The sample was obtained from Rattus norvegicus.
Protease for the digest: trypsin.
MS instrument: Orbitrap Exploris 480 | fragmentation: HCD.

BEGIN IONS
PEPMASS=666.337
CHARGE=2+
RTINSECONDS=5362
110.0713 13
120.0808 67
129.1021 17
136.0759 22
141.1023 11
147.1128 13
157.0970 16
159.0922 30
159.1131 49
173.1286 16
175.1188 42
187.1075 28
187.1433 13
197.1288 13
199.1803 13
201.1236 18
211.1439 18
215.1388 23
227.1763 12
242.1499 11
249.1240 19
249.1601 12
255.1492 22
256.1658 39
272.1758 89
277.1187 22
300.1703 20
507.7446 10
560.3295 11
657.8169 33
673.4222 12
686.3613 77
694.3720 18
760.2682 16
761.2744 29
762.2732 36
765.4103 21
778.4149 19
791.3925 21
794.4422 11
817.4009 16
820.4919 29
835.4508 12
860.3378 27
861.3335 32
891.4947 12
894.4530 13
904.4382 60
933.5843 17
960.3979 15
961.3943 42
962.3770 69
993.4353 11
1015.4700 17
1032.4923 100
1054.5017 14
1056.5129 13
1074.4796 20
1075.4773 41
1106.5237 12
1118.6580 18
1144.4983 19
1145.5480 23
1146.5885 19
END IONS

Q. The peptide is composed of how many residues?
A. Length: 10 residues.

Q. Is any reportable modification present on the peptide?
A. No modifications to list.

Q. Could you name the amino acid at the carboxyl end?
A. Arginine, symbol R.

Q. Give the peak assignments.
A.
175.1188: y(1) +R
686.3613: y(5)
817.4009: y(6) +M
904.4382: y(7) +S
1032.4923: y(8) +Q
300.1703: b(2) +WI
1015.4700: y(8)-17
507.7446: y(8)-18^2+
272.1758: a(2)
657.8169: precursor-17^2+
159.0922: immonium W

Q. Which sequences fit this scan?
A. WIQSMPIWDR
Estimated probability: 99%
Other candidates: none in contention

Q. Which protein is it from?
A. Sulfotransferase 2A2 (Sult2a2, P50235), residues 65 to 74.

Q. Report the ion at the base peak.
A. m/z 1032.4923 corresponds to y(8), i.e. the last 8 residues (QSMPIWDR), charge 1+.

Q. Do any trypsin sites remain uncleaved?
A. No.

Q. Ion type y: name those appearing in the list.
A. y1, y5, y6, y7 and y8.